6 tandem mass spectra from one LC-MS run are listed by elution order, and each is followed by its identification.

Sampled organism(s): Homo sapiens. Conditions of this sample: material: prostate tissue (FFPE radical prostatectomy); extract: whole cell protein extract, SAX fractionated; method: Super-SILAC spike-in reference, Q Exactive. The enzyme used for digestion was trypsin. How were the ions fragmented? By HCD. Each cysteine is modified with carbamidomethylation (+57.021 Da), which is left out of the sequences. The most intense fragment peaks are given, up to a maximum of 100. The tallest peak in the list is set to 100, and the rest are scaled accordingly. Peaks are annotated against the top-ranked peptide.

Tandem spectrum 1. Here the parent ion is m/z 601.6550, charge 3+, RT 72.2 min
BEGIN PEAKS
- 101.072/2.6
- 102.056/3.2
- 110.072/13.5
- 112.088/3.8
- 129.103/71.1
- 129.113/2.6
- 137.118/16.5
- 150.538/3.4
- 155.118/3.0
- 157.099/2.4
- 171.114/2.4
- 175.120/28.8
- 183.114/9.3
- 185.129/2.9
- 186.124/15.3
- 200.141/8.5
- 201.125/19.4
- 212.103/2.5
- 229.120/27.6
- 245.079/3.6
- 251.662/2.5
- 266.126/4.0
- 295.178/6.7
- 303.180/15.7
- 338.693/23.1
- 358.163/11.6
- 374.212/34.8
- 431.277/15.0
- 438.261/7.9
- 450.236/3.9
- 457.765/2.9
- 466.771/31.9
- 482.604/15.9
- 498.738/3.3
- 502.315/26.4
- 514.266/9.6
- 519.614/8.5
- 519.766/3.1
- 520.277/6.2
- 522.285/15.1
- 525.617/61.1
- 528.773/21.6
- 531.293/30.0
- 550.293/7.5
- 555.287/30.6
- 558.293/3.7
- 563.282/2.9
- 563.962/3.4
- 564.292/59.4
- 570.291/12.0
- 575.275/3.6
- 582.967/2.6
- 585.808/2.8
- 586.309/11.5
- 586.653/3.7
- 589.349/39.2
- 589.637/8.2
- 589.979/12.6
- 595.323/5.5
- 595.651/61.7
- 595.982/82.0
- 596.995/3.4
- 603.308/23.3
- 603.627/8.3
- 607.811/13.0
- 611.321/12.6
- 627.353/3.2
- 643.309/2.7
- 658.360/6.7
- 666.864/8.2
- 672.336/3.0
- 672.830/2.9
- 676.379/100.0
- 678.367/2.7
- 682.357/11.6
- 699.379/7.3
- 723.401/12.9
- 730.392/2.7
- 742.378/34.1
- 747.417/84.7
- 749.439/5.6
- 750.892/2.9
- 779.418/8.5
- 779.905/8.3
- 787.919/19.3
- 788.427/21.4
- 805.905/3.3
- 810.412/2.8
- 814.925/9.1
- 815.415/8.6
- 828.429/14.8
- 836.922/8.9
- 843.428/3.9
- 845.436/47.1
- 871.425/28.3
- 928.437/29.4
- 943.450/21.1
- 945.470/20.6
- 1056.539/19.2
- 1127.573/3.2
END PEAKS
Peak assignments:
ion	m/z
y1 +R	175.120
y2 +Q	303.180
y3 +K	431.277
y4 +A	502.315
y4++	251.662
y5 +S	589.349
y5++	295.178
y6 +S	676.379
y6++	338.693
y7 +A	747.417
y7++	374.212
y8++ +K	438.261
y9++ +G	466.771
y10++ +E	531.293
y12++ +RD	666.864
y13++ +L	723.401
y13+++	482.604
y14++ +E	787.919
y14+++	525.617
y15++ +D	845.436
y15+++	563.962
b2 +LD	229.120
b3 +E	358.163
b5 +LR	627.353
b6 +D	742.378
b7 +E	871.425
b8 +G	928.437
b9 +K	1056.539
b9++	528.773
b10 +A	1127.573
b10++	564.292
b11++ +S	607.811
b14++ +SAK	750.892
b15++ +Q	814.925
y6-H2O	658.360
y7-NH3	730.392
y9-H2O++	457.765
y10-H2O++	522.285
y14-NH3++	779.418
y15-NH3++	836.922
b9-H2O++	519.766
b10-H2O++	555.287
a2	201.125
a7	843.428
parent-H2O+++	595.651
parent-NH3+++	595.982
internal-GK	186.124
internal-KA	200.141
internal-DE	245.079
internal-DELR	514.266
imm(Q)	101.072
imm(E)	102.056
imm(R-NH3)	112.088
imm(R)	129.113
y14++ isotope	788.427
Candidate: LDELRDEGKASSAKQR - confident

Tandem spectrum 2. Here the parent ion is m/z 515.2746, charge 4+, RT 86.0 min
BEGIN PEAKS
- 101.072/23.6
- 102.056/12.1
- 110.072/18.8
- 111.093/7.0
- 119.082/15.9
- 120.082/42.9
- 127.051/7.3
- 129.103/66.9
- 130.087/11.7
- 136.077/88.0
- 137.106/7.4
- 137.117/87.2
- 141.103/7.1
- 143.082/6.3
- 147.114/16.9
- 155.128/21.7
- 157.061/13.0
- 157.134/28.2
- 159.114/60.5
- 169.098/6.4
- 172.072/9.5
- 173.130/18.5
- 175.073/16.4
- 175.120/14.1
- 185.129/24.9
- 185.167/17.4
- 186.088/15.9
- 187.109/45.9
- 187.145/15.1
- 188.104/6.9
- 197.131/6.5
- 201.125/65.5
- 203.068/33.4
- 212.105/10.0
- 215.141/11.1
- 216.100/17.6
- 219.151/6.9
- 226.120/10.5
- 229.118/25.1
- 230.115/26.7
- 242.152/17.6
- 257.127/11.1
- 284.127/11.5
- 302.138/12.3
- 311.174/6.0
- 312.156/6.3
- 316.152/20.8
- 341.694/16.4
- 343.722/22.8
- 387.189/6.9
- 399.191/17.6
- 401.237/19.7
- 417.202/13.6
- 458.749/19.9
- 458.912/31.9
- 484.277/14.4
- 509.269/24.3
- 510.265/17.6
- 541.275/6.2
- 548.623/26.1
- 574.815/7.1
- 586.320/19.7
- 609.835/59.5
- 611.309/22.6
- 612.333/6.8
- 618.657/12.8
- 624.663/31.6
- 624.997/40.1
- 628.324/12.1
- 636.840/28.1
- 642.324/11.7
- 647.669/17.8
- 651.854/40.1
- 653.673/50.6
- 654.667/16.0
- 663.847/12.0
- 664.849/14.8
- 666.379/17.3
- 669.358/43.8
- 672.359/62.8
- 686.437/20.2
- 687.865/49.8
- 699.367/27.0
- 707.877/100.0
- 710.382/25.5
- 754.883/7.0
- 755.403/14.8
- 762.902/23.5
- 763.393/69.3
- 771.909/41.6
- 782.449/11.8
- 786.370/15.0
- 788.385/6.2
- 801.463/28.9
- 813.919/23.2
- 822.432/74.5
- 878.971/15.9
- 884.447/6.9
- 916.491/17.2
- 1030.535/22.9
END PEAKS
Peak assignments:
ion	m/z
y1 +K	147.114
y6	686.437
y6++	343.722
y7 +D	801.463
y7++	401.237
y8 +N[Deamidated]	916.491
y8++	458.749
y9 +N	1030.535
y11++ +NK	636.840
y12++ +A	672.359
y13++ +A	707.877
y14++ +Q	771.909
y15++ +T	822.432
y15+++	548.623
y16++ +L	878.971
y16+++	586.320
y17+++ +D	624.663
y18+++ +S	653.673
b2 +VS	187.109
b3 +D	302.138
y1-H2O	129.103
y1-NH3	130.087
y2-NH3	201.125
y11-NH3++	628.324
y12-NH3++	663.847
y13-NH3++	699.367
y14-H2O++	762.902
y14-NH3++	763.393
y15-NH3++	813.919
b2-H2O	169.098
b3-H2O	284.127
a2	159.114
internal-AA	143.082
internal-AL-CO	157.134
internal-SD-CO	175.073
internal-AL	185.129
internal-AN	186.088
internal-LT-CO	187.145
internal-LT-H2O	197.131
internal-SD	203.068
internal-TQ-H2O	212.105
internal-LT	215.141
internal-DL	229.118
internal-TQ	230.115
internal-AAN	257.127
internal-SDL	316.152
internal-SDLT	417.202
imm(Q)	101.072
y17+++ isotope	624.997
Candidate: VSDLTQAANKNN[Deamidated]DALRQAK - confident

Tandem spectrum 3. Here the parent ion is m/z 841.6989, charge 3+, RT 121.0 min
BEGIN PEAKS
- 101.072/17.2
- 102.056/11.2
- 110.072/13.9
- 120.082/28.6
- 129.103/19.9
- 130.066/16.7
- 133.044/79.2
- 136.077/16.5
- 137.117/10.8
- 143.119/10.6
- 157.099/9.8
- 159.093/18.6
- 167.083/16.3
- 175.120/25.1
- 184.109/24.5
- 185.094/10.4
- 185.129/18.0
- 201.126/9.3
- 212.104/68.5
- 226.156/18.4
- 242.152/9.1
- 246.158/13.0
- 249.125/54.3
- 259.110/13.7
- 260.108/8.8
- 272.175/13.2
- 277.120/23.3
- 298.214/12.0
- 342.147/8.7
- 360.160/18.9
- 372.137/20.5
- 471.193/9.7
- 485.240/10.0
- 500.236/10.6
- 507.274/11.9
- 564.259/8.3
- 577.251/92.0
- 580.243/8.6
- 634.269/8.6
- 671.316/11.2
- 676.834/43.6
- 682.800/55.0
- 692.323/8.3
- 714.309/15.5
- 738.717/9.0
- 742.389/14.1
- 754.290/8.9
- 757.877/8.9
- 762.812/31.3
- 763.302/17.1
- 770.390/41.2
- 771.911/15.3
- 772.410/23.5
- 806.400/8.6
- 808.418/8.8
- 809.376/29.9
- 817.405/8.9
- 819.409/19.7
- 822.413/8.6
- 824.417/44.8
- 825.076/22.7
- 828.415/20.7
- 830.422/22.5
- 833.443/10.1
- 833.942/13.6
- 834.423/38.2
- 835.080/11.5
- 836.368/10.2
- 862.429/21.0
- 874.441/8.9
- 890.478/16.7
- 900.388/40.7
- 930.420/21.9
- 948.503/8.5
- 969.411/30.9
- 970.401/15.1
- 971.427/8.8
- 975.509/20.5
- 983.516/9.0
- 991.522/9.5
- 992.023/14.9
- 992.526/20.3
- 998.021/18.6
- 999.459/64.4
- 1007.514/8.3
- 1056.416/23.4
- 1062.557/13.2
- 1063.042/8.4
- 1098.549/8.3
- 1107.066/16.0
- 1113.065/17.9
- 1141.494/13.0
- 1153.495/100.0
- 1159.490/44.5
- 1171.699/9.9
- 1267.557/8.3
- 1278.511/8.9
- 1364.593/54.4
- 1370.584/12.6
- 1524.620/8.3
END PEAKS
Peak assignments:
ion	m/z
y1 +R	175.120
y2 +A	246.158
y4 +NF	507.274
y7 +GNM	809.376
y8 +C	969.411
y10 +PS	1153.495
y10++	577.251
y11++ +N	634.269
y12 +P	1364.593
y12++	682.800
y13 +C	1524.620
y13++	762.812
b8	714.309
b9 +W	900.388
b10 +V	999.459
b10++	500.236
b11 +C	1159.490
b11++	580.243
b13 +PN	1370.584
b11-H2O	1141.494
internal-CPN	372.137
internal-PKSGD	485.240
internal-PKSGDW	671.316
imm(F)	120.082
imm(C(cam))	133.044
imm(W)	159.093
Candidate: GGDPKSGDWVCPNPSCGNMNFAR - confident

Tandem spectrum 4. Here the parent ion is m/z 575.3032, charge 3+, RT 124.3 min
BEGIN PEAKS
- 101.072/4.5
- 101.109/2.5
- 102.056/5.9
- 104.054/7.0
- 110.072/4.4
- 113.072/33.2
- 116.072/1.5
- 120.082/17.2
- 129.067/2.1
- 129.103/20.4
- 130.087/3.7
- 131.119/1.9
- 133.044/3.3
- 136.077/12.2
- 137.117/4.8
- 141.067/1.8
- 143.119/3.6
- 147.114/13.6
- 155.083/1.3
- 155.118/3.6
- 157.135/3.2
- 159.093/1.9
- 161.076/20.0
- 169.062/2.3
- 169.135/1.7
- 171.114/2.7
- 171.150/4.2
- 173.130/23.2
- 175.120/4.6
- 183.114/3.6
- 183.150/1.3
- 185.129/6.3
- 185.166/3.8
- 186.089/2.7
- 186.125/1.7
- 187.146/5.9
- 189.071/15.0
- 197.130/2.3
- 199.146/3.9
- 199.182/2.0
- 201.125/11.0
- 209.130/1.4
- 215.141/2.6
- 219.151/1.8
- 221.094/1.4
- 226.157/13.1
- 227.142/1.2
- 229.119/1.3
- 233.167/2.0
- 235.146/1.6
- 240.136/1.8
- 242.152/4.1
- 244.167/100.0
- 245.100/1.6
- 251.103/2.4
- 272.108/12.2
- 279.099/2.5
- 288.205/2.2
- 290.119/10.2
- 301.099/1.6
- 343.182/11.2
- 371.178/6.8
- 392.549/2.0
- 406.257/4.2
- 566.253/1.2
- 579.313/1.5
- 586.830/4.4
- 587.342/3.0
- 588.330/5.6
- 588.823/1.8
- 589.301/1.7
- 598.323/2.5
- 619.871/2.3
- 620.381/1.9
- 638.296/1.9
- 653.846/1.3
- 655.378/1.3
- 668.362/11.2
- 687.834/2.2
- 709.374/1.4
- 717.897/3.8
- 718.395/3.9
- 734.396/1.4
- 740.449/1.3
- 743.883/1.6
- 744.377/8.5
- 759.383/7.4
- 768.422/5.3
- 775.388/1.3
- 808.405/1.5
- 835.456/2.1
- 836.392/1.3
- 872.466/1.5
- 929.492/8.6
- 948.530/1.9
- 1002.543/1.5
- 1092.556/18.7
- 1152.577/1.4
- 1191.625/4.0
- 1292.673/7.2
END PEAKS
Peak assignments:
ion	m/z
y1 +K	147.114
y2 +P	244.167
y8	1002.543
y10++ +GL	586.830
y11++ +Y	668.362
y12++ +V	717.897
y13++ +T	768.422
b2 +GM	189.071
b3 +T	290.119
y1-H2O	129.103
y1-NH3	130.087
y2-H2O	226.157
y2-NH3	227.142
b3-H2O	272.108
b4-H2O	371.178
a2	161.076
internal-PRQVYD	759.383
imm(Q)	101.072
imm(K)	101.109
imm(M)	104.054
imm(Y)	136.077
y12++ isotope	718.395
Candidate: GMTVYGLPRQVYDPK - confident

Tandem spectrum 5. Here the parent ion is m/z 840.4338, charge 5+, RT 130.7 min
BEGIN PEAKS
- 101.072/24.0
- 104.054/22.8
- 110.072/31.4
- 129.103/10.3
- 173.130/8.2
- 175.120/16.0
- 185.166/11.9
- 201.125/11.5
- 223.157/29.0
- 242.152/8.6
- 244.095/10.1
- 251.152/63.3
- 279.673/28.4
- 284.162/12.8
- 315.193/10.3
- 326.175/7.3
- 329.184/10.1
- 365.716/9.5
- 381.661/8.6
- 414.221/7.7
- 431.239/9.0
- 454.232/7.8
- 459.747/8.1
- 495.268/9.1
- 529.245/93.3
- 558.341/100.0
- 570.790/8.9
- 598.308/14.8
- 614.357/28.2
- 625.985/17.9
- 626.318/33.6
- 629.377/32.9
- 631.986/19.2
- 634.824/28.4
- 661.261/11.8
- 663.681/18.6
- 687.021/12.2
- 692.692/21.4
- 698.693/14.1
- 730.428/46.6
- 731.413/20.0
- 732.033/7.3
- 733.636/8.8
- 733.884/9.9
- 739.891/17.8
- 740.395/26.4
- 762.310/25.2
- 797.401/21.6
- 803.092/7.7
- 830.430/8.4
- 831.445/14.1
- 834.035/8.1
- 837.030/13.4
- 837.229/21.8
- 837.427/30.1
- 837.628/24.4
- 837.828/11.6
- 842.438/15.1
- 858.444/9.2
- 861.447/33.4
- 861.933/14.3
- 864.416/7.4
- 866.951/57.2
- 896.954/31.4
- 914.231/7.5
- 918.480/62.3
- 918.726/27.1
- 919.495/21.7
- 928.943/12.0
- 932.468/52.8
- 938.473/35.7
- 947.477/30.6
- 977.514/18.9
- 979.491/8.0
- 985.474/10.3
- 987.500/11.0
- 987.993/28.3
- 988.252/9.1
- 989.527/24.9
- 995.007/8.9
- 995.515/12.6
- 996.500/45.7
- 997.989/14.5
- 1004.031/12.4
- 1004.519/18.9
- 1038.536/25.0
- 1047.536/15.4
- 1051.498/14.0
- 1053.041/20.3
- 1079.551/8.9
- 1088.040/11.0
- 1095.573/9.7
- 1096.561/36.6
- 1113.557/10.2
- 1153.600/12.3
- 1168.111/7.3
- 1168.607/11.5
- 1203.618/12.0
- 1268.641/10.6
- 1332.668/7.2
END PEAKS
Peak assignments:
ion	m/z
y1 +R	175.120
y5	558.341
y5++	279.673
y6 +A	629.377
y6++	315.193
y7 +T	730.428
y7++	365.716
y8++ +M	431.239
y9 +G	918.480
y9++	459.747
y10 +A	989.527
y10++	495.268
y14	1332.668
y18++	866.951
y19++ +M	932.468
y20++ +Q	996.500
y21++ +L	1053.041
y22++ +S	1096.561
y24++ +TI	1203.618
y29+++	977.514
b2 +HL	251.152
b3 +Y	414.221
b4 +D	529.245
b10++	570.790
b11 +Q	1268.641
b11++	634.824
b13++ +PL	739.891
b14++ +D	797.401
b15++ +Q	861.447
b16++ +A	896.954
b16+++	598.308
b17++ +T	947.477
b17+++	631.986
b18++ +I	1004.031
b19++ +S	1047.536
b19+++	698.693
b21++ +LQ	1168.111
y18-NH3++	858.444
y20-H2O++	987.500
y20-NH3++	987.993
y22-NH3++	1088.040
b11-NH3++	626.318
b17-H2O++	938.473
b18-H2O++	995.007
b18-NH3++	995.515
b19-H2O++	1038.536
b20-NH3++	1095.573
a2	223.157
parent-NH3^5	837.030
internal-IS-CO	173.130
internal-IS	201.125
internal-LQ	242.152
internal-DQ	244.095
internal-PLD	326.175
internal-SLQ	329.184
internal-DQPL	454.232
imm(Q)	101.072
imm(M)	104.054
imm(H)	110.072
b13++ isotope	740.395
parent-NH3^5 isotope	837.229
parent-NH3^5 2nd isotope	837.427
parent-NH3^5 3rd isotope	837.628
b21++ isotope	1168.607
Candidate: HLYDPKLGTDQPLDQATISLQMGTNKGASQAGMTAPGTKR - confident

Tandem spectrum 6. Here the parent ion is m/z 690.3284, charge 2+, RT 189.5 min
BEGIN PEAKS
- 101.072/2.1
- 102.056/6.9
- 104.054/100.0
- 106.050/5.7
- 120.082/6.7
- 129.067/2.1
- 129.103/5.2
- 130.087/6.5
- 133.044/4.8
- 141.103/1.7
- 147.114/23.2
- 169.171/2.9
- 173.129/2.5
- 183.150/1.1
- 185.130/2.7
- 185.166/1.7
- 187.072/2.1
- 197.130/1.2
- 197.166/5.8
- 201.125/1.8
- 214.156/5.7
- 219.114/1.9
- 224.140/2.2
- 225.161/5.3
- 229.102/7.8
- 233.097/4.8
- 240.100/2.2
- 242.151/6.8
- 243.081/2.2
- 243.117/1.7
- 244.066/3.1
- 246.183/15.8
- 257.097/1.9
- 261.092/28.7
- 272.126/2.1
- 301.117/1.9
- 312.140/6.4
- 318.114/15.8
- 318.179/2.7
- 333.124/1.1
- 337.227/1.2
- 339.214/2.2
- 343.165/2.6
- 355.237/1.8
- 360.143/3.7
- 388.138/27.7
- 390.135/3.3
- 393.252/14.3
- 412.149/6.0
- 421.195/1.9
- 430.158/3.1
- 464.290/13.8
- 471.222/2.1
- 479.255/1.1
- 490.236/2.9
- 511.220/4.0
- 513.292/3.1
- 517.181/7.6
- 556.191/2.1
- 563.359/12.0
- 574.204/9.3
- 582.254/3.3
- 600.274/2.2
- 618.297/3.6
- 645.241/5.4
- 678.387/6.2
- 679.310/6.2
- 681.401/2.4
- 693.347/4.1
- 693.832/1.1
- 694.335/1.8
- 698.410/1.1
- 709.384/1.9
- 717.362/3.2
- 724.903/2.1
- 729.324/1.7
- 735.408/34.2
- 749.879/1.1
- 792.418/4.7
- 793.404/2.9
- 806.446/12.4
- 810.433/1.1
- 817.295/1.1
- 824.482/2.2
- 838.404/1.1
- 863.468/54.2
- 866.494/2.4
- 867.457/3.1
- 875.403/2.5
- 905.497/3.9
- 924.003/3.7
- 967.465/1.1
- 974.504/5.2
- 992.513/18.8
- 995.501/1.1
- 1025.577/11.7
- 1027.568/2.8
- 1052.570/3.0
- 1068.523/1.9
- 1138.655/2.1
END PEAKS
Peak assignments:
ion	m/z
y1 +K	147.114
y2 +V	246.183
y3 +F	393.252
y4 +A	464.290
y5 +V	563.359
y6 +D	678.387
y7 +G	735.408
y8 +A	806.446
y9 +G	863.468
y10 +E	992.513
y1-H2O	129.103
y1-NH3	130.087
y10-H2O	974.504
internal-GDV	272.126
internal-GAGD	301.117
internal-AGDV	343.165
imm(E)	102.056
imm(F)	120.082
imm(C(cam))	133.044
Candidate: [Carbamyl]-CLAEGAGDVAFVK - fairly confident